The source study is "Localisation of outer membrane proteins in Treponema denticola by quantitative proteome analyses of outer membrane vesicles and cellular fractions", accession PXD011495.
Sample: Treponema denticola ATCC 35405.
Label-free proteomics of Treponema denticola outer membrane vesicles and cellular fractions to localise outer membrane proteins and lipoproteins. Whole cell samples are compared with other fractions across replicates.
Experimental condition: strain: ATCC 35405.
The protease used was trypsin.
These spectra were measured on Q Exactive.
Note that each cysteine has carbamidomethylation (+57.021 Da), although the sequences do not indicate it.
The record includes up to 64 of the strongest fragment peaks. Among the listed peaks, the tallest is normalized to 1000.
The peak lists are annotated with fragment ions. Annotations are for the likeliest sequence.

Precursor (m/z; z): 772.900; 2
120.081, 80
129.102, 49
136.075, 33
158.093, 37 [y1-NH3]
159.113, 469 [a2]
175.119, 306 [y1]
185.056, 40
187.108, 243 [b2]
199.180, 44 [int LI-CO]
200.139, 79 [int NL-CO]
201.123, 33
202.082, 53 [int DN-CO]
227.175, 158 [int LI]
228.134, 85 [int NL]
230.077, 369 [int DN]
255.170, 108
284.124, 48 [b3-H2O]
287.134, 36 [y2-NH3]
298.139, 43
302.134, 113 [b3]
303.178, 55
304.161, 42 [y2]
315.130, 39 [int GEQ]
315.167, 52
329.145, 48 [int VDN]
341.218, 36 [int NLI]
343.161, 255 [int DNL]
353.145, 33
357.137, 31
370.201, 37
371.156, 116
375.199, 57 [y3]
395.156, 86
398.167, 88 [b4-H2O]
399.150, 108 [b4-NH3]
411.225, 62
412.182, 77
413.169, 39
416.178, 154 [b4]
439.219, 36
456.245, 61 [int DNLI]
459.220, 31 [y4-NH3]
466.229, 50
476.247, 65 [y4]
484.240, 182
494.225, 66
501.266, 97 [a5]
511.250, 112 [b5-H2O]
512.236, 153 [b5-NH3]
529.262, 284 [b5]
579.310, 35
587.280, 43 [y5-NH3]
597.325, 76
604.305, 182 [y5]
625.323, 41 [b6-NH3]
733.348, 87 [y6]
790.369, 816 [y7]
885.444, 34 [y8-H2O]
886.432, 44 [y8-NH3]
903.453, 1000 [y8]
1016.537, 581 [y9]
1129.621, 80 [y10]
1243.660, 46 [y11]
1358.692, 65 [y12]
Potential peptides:
1. SVDNLIIGEQTAER, probability 99%
Chemical formula: C64H109N19O25
Monoisotopic mass: 1543.7842 Da
Share of listed intensity explained: 83%
Protein match: Cell shape-determining protein MreB (mreB, Q73N07)
Species: Treponema denticola
Order not fixed by the main ion series: S1-V2